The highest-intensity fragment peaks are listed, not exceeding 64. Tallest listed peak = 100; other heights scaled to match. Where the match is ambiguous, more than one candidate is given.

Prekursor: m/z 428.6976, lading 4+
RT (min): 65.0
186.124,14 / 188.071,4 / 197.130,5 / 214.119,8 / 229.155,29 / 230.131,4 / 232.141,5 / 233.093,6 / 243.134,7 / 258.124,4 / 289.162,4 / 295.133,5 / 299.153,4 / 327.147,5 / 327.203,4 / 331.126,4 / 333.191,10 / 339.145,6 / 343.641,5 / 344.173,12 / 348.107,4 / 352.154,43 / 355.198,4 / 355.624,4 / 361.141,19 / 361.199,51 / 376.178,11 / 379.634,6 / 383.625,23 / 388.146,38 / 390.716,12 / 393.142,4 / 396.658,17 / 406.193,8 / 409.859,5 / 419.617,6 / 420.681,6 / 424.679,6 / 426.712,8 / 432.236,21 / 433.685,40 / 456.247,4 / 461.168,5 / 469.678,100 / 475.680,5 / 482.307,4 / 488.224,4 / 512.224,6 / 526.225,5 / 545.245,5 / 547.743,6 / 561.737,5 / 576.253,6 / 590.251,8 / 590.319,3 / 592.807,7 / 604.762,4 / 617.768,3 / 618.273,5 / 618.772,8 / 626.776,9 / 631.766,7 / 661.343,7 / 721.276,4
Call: YNWAHLDIAGTAWR + a calcium ion in place of two protons (+37.947 Da) (site open)
Conf.: about even
Peak annotations: 344.17 = y2-NH3, 361.20 = y2, 432.24 = y3, 461.17 = b7-NH3^2, 469.68 = b7^2, 526.23 = b8^2, 561.74 = b9^2, 590.25 = b10^2, 631.77 = b11-H2O^2, 661.34 = y6

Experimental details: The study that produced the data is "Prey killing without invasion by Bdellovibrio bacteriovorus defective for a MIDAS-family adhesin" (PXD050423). The sample: organism: Escherichia coli prey with Bdellovibrio bacteriovorus predator; strain: B. bacteriovorus HD100 Δbd0875 on E. coli S17-1; material: empty bdelloplasts enriched by Percoll gradient; genotype: predator deletion of bd0875 (MIDAS adhesin). Cleaved with trypsin. Instrument = Q Exactive; fragmentation = HCD.